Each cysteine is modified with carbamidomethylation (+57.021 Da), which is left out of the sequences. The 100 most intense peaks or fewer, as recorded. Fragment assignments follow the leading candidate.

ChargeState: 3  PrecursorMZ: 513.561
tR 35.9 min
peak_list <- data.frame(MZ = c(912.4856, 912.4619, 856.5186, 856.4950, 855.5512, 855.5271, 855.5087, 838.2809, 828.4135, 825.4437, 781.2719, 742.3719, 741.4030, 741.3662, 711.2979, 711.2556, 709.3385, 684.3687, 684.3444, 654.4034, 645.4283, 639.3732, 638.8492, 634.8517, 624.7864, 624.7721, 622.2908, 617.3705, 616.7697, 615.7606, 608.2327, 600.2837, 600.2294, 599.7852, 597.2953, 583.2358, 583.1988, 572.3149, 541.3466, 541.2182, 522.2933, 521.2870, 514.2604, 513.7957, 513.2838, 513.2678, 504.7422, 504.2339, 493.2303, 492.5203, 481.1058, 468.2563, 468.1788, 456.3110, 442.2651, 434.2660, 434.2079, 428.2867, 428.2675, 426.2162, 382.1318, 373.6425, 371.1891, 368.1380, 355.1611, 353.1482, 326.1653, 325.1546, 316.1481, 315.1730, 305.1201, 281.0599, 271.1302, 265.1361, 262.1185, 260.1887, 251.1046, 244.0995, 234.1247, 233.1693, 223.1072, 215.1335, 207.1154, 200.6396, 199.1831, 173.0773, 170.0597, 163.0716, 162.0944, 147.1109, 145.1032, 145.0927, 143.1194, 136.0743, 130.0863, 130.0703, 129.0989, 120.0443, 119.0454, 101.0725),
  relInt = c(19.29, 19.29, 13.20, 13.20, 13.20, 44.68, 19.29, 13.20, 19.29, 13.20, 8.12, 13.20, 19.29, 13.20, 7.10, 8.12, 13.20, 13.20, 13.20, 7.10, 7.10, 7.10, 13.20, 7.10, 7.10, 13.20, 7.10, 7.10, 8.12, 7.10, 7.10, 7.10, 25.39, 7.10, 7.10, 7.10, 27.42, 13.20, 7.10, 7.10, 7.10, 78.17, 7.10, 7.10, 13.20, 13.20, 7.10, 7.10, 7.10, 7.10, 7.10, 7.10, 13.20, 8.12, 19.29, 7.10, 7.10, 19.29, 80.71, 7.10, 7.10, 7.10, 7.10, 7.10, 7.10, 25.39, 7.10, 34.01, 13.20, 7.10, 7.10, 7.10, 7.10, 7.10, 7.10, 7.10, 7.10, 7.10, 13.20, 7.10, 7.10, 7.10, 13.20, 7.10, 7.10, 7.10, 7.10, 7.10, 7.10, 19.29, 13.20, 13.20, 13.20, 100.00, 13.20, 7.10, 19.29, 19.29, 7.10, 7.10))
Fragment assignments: y1 +K = 147.11 | y2 +I = 260.19 | y4 +SS = 434.27 | y5 +S = 521.29 | y6 +Y = 684.34 | y7 +G = 741.37 | y7++ = 371.19 | y8 +S = 828.41 | b2 +[Delta:H(2)C(2)]-YY = 353.15 | b3 +D = 468.18 | b4 +D = 583.20 | b5 +Q = 711.26 | y1-H2O = 129.10 | y1-NH3 = 130.09 | b6-NH3 = 781.27 | b7-NH3 = 838.28 | a1 = 162.09 | a2 = 325.15 | Imm-Q = 101.07 | Imm-Y = 136.07 | y5 isotope = 522.29
Top candidate: [Delta:H(2)C(2)]-YYDDQSGYSSSIK
Assignment confidence: 0.85
PTMs: an acetaldehyde adduct on the N-terminus
Calculated monoisotopic mass: 1537.6573 Da
Matched intensity: 34%
Bonds covered: 10 of 12
Neutral mass: 1537.661 Da

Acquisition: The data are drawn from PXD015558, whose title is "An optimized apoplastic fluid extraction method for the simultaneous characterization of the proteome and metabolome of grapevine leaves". This sample is of Vitis vinifera origin. Experimental condition: material: leaf apoplastic fluid; extract: apoplastic proteins, methanol/ammonium acetate precipitated, in-gel trypsin digest. The digesting enzyme was trypsin. Tandem mass spectra were obtained on TripleTOF 6600.